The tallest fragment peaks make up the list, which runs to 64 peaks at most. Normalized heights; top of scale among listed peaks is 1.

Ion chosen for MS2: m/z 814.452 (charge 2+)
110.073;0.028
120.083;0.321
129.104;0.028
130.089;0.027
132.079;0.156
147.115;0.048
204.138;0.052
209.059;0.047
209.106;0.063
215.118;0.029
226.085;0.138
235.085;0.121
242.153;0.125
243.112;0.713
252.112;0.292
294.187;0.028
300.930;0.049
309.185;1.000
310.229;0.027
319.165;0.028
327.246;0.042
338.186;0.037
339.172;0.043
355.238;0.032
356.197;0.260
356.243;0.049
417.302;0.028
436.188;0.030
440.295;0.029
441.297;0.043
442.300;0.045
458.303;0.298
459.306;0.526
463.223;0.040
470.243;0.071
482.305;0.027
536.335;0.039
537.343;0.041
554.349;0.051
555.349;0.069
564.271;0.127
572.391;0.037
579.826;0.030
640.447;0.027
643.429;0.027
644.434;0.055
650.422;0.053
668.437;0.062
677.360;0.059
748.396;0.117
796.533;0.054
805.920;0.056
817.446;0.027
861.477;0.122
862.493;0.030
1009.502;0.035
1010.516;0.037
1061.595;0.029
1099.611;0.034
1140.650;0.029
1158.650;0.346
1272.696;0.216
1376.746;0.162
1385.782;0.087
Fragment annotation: y1 +K at 147.12, y2 +G at 204.14, y3 +N(+0.98) at 319.17, y5 +GS at 463.22, y6 +T at 564.27, y7 +I at 677.36, y8 +A at 748.40, y9 +I at 861.48, y11 +TV at 1061.60, y12 +P at 1158.65, y12 2+ at 579.83, y13 +N at 1272.70, y14 +I at 1385.78, b2 +NQ at 243.11, b3 +I at 356.20, b4 +N at 470.24, y1-H2O at 129.10, y1-NH3 at 130.09, y12-H2O at 1140.65, b2-NH3 at 226.09, b3-H2O at 338.19, b3-NH3 at 339.17, b8-H2O at 862.49, a2 at 215.12, internal-PTVIA at 482.31
First choice: NQINPTVIAITGSN(+0.98)GK
Probability correct: 99%
PTMs: deamidation on N14
Formula: C69H118N20O25
Bond coverage: 12 of 15
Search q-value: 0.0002
Protein match: UDP-N-acetylmuramoyl-tripeptide--D-alanyl-D-alanine ligase (murF, A0AB35FXB3)
Position in protein: 95-110
Organism: Leuconostoc gelidum
Precursor neutral mass: 1626.889 Da

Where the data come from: Enzyme: trypsin. The mass spectrometer used was Q Exactive HF-X, with HCD as the fragmentation method.